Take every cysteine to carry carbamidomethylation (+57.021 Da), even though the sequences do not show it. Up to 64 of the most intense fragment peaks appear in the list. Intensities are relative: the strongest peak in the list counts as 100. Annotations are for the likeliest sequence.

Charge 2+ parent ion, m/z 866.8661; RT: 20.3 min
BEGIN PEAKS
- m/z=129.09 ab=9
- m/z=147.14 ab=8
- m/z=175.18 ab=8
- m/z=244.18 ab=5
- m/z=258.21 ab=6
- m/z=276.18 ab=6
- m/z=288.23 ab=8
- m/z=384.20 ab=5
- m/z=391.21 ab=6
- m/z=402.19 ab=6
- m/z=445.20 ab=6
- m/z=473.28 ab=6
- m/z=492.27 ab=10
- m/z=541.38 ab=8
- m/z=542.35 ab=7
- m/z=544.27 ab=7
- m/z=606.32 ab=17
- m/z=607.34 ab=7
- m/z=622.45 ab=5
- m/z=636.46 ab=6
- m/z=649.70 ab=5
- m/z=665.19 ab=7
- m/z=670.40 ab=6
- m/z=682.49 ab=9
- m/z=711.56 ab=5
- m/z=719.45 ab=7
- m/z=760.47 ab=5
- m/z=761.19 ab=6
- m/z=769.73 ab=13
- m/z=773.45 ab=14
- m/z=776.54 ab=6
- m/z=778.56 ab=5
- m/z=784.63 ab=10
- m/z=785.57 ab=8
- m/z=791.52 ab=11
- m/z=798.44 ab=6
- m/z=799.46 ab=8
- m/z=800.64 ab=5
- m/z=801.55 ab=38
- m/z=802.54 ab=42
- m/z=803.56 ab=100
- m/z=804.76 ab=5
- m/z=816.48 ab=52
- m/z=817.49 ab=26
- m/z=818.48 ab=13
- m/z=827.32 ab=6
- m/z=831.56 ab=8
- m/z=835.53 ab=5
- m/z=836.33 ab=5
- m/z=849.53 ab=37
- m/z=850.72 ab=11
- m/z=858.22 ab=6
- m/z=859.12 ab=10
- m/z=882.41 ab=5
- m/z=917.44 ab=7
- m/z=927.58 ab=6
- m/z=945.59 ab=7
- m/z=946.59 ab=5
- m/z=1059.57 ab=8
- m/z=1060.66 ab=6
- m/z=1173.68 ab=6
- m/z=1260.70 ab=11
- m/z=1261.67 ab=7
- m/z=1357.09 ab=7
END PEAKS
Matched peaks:
129.09: y1-H2O
147.14: y1
258.21: y2-H2O
276.18: y2
288.23: b3
384.20: b5-H2O
391.21: y3
402.19: b5
445.20: a6
492.27: y4
606.32: y5
607.34: y5 M+1
719.45: y6
798.44: y7-H2O
799.46: y7-NH3
800.64: y7-NH3 M+1
816.48: y7
817.49: y7 M+1
917.44: b10
927.58: y8-H2O
945.59: y8
946.59: y8 M+1
1059.57: y9
1060.66: y9 M+1
1173.68: y10
1260.70: y11
1261.67: y11 M+1
Peptide candidates:
* N[Deamidated]GDGGASNNEPLNTDEK [very high]
Elemental formula: C67H105N21O33
Monoisotopic mass: 1731.7184 Da
Intensity explained: 36%
Bonds covered: 13 of 16
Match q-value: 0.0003
Protein match: Mitochondrial carrier superfamily protein (TGME49_242460, A0A125YHX8)
Protein positions: 458-474
Taxon: Toxoplasma gondii
Residues whose order the peaks leave open: N1-D3

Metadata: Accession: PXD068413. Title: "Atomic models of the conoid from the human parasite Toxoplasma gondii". The biological material was derived from Toxoplasma gondii. enzyme=trypsin. Measured on Orbitrap Eclipse. Expect fragment mass errors of up to 0.5 m/z.